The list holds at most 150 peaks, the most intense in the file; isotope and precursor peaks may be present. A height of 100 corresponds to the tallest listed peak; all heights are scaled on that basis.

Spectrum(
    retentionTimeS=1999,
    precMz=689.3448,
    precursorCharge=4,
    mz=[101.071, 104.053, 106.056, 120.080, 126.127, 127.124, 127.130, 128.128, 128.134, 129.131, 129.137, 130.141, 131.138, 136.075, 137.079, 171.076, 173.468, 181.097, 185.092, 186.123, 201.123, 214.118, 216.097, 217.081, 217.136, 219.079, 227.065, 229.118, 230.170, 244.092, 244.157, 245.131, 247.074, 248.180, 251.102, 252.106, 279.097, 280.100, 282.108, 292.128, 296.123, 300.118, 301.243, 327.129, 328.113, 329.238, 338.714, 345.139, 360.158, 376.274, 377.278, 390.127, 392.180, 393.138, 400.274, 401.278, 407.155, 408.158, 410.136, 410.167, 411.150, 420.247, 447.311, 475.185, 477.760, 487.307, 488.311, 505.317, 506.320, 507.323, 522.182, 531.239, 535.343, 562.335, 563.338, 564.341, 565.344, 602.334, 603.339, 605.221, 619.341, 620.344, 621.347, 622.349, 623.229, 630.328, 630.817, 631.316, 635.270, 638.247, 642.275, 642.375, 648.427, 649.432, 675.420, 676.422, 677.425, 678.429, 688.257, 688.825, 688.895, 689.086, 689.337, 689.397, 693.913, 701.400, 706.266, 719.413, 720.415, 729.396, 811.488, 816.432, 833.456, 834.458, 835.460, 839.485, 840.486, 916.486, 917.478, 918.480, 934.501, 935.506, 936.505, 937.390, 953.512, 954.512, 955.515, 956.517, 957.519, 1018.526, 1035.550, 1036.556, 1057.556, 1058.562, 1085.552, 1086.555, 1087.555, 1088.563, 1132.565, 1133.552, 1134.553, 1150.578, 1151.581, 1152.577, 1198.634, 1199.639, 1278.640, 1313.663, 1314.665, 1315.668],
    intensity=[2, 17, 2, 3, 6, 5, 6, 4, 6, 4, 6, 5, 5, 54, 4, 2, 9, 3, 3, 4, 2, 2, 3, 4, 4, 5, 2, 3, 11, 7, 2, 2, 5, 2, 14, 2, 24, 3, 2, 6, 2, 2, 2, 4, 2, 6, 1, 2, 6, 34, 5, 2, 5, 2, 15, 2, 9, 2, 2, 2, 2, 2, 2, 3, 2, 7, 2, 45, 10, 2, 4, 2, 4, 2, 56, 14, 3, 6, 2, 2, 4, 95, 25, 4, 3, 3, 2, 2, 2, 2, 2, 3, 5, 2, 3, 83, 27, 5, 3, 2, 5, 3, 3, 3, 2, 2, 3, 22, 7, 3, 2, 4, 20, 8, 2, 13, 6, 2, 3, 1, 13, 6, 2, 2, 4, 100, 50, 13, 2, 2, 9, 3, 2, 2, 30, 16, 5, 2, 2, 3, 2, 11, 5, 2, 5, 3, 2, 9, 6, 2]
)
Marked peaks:
101.071 → Imm-Q
104.053 → Imm-M
126.127 → reporter
127.124 → reporter
127.130 → reporter
128.128 → reporter
128.134 → reporter
129.131 → reporter
129.137 → reporter
130.141 → reporter
131.138 → reporter
136.075 → Imm-Y
137.079 → Imm-Y iso1
186.123 → internal NV-CO
201.123 → internal ID-CO
214.118 → internal NV
216.097 → internal TN
217.081 → internal DT
217.136 → internal MI-CO
219.079 → internal DM-CO
229.118 → internal ID
230.170 → cleaved tag
244.092 → internal QD
244.157 → y2-H2O^2
245.131 → internal MI
247.074 → internal DM
251.102 → internal YD-CO
252.106 → internal YD-CO iso1
279.097 → internal YD
280.100 → internal YD iso1
292.128 → internal YQ
301.243 → a1
327.129 → internal QDT-H2O
329.238 → b1
345.139 → internal QDT
360.158 → internal DMI
376.274 → y1
377.278 → y1 iso1
392.180 → internal LYD
400.274 → b2
401.278 → b2 iso1
407.155 → internal DYQ
408.158 → internal DYQ iso1
410.136 → internal YDM
475.185 → internal DMID
487.307 → y2-H2O
488.311 → y2-H2O iso1
505.317 → y2
506.320 → y2 iso1
507.323 → y2 iso2
522.182 → internal DYQD
535.343 → a3
563.338 → b3
564.341 → b3 iso1
565.344 → b3 iso2
602.334 → y3-H2O
603.339 → y3-H2O iso1
620.344 → y3
621.347 → y3 iso1
622.349 → y3 iso2
630.817 → y9-H2O^2
631.316 → y9-H2O^2 iso1
648.427 → a4
649.432 → a4 iso1
676.422 → b4
677.425 → b4 iso1
678.429 → b4 iso2
701.400 → y4-H2O
719.413 → y4
720.415 → y4 iso1
811.488 → a5
816.432 → y5-NH3
833.456 → y5
834.458 → y5 iso1
835.460 → y5 iso2
839.485 → b5
840.486 → b5 iso1
916.486 → y6-H2O
917.478 → y6-NH3
918.480 → y6-NH3 iso1
934.501 → y6
935.506 → y6 iso1
936.505 → y6 iso2
954.512 → b6
955.515 → b6 iso1
956.517 → b6 iso2
957.519 → b6 iso3
1018.526 → y7-NH3
1035.550 → y7
1036.556 → y7 iso1
1057.556 → a7
1058.562 → a7 iso1
1085.552 → b7
1086.555 → b7 iso1
1087.555 → b7 iso2
1088.563 → b7 iso3
1132.565 → y8-H2O
1133.552 → y8-NH3
1134.553 → y8-NH3 iso1
1150.578 → y8
1151.581 → y8 iso1
1152.577 → y8 iso2
1198.634 → b8
1199.639 → b8 iso1
1278.640 → y9
1313.663 → b9
1314.665 → b9 iso1
1315.668 → b9 iso2
Suggested sequence: [TMT6plex]-VAYLYDMIDYQDTTNVDEK[TMT6plex] (near certain, 99%)
Mods: a TMT 6/10/11-plex tag on the N-terminus and a TMT 6/10/11-plex tag on K19
Calculated mass: 2753.3512 Da
Error: -0.4 ppm
Intensity explained: 91%
Taxon: Chaetomium thermophilum
Residues whose order the peaks leave open: none

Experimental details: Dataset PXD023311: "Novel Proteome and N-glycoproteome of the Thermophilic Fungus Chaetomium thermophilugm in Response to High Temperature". The material is from Thermochaetoides thermophila. Conditions of this sample: strain: CGMCC 3.17990; material: mycelium; medium: CCM medium; time: 3 days growth; temperature: 30, 50 and 55 °C mixed in one TMT set; fraction: 11. The digest was prepared with trypsin. Fragmentation was carried out by HCD, with Q Exactive Plus as the instrument.